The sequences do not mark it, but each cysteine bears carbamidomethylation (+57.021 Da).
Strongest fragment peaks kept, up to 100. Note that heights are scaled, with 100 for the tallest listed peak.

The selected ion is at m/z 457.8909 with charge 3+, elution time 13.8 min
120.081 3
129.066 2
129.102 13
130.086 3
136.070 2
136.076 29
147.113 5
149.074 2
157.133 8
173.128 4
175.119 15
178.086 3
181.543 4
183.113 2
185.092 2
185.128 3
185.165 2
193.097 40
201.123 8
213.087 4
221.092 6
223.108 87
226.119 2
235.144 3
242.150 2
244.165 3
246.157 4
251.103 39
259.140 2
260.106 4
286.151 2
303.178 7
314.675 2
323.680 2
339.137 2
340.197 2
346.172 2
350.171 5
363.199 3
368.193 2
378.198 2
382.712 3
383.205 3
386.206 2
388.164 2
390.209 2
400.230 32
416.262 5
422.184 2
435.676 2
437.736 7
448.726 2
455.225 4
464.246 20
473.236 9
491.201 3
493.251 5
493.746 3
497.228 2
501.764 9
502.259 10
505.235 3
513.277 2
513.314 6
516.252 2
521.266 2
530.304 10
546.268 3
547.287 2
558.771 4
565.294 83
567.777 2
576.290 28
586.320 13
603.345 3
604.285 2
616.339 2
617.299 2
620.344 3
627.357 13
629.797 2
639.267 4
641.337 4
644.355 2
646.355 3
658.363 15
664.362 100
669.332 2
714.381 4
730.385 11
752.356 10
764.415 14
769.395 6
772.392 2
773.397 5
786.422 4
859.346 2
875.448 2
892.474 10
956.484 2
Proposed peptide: GYMQQHNIPQR (99%)
Mods: none
Monoisotopic mass: 1370.6514 Da
Share of listed intensity explained: 27%
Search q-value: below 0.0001
Protein match: Hepatocyte nuclear factor 1-beta (HNF1B, P35680)
Measured neutral mass: 1370.651 Da
Peak annotations: 193.097 [a_2]; 400.230 [y_3]; 136.076 [imm Y]; 576.290 [y_9++]; 175.119 [y_1]; 764.415 [y_6]; 627.357 [y_5]; 502.259 [y_8-NH3++]; 892.474 [y_7]; 303.178 [y_2]; 513.314 [y_4]; 221.092 [b_2]; 493.251 [internal QHNI]; 382.712 [y_6++]; 383.205 [y_3-NH3]; 859.346 [b_7]; 567.777 [y_9-NH3++]; 388.164 [internal MQQ]; 875.448 [y_7-NH3]; 286.151 [y_2-NH3]
Apparently also in the isolation window: SYVTTSTR (2+, m/z 457.73): 251.103 [b_2]; 350.171 [b_3]; 363.199 [y_3]; 464.246 [y_4]; 565.294 [y_5]; 664.362 [y_6]

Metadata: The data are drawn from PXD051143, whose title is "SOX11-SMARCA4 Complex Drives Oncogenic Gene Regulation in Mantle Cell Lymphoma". Sample source (organism): Homo sapiens. Experimental condition: strain: JVM2; material: nuclear protein extract; genotype: BioID2 only (control); treatment: doxycycline 0.1 ug/mL and biotin 50 uM; time: 24 h; extract: streptavidin pull-down of biotinylated proteins. Enzyme used for proteolysis: trypsin. The measurements used Orbitrap Fusion Lumos as the mass spectrometer and HCD for fragmentation.